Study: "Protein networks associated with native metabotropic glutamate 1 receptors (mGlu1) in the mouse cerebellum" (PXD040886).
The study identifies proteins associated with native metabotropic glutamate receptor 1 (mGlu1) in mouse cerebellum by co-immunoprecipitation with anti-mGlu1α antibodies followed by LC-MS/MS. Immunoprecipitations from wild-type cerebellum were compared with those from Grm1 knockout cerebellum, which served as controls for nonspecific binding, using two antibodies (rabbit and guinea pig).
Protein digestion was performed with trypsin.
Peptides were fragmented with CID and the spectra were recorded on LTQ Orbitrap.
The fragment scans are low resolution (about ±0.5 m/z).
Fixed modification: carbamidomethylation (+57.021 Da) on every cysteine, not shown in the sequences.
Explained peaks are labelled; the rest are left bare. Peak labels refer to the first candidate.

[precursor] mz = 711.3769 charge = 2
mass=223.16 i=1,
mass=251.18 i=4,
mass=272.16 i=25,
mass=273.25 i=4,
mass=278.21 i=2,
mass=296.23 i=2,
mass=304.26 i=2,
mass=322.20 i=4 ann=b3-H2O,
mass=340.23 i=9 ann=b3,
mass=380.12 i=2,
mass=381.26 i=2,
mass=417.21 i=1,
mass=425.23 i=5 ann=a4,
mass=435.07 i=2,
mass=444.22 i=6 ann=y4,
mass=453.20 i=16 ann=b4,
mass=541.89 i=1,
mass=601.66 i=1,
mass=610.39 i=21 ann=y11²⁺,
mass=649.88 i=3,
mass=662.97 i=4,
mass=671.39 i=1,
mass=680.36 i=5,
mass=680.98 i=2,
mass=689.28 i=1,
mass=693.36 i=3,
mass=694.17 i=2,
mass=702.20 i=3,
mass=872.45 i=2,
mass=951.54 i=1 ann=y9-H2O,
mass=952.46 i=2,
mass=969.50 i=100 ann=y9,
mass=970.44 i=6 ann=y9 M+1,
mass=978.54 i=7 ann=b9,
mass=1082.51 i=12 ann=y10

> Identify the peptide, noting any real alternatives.
TTHLPNSNLPATR
Confidence: almost certain

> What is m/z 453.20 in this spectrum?
Peak at m/z 453.20, assigned b4: the first 4 residues (TTHL), charge 1+.